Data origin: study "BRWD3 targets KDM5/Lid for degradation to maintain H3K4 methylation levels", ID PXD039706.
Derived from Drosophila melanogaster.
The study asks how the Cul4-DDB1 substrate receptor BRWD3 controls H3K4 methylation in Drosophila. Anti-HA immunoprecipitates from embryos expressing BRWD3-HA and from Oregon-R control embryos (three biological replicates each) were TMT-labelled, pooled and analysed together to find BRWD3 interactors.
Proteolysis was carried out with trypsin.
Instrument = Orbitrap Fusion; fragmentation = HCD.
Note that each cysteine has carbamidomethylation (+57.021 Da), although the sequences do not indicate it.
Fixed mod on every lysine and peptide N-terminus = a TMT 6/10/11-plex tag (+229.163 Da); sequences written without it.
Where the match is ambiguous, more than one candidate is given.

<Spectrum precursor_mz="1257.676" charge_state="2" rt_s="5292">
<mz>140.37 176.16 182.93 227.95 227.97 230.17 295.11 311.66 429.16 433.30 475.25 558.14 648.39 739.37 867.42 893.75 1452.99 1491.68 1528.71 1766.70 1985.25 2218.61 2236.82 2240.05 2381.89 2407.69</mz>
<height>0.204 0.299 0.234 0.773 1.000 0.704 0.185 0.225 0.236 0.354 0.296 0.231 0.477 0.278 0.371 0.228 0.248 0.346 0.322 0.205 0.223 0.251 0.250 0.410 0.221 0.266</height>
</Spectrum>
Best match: MNYTQLNDFGNLIISQGK
Confidence: 0.90
Molecular formula: C106[13C]8H182N26[15N]2O33S; Theoretical neutral mass: 2513.3354 Da; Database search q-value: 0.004; Taxon: Drosophila melanogaster; Residues whose order the peaks leave open: M1-N2, Y3-T4, L6-I14, S15-Q16, G17-K18
Peak labels: {"intact tag": 230.17, "y2": 433.30, "b2": 475.25, "y4": 648.39, "b4": 739.37, "b5": 867.42}